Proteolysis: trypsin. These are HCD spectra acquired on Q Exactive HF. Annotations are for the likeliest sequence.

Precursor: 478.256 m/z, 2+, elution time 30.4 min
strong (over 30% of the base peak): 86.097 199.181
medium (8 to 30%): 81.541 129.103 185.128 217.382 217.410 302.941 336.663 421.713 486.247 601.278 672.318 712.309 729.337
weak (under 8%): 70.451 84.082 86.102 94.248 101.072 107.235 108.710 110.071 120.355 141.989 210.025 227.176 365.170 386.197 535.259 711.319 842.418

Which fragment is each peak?
486.247 y4
601.278 y5 +D
729.337 y6 +Q
365.170 y6 2+
842.418 y7 +I
421.713 y7 2+
227.176 b2 +LI
129.103 y1-H2O
711.319 y6-H2O
712.309 y6-NH3
199.181 a2
84.082 K-NH3 immonium
86.097 L/I immonium
101.072 Q immonium
110.071 H immonium

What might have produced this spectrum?
LIQDHMAK - 0.99

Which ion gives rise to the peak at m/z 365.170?
The ion at m/z 365.170 is y6 2+, corresponding to the last 6 residues (QDHMAK), charge 2+.

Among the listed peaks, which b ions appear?
b2.